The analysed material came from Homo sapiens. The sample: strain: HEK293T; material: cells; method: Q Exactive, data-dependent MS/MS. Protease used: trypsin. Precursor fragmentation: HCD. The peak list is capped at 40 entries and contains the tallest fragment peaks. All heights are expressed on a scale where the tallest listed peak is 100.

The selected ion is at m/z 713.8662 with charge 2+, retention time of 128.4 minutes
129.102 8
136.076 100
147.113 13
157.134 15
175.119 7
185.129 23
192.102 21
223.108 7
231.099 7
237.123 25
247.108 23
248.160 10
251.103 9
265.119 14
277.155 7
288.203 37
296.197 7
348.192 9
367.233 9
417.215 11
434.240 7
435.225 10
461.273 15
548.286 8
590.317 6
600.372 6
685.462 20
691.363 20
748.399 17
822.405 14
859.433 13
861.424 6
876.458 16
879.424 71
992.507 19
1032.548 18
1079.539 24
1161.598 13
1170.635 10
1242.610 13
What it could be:
1) LAYSLGMTESQVK, 99%
Modifications: none | Share of listed intensity explained: 57% | Neutral mass: 1425.718 Da
Ions assigned: y1-H2O = 129.102, imm Y = 136.076, y1 = 147.113, a2 = 157.134, b2 = 185.129, internal-YS-CO = 223.108, internal-TE = 231.099, internal-YS = 251.103, b3 = 348.192, b4-H2O = 417.215, b4 = 435.225, y4 = 461.273, y5 = 590.317, y6 = 691.363, y7 = 822.405, y8 = 879.424, y9 = 992.507, y10 = 1079.539, y11 = 1242.610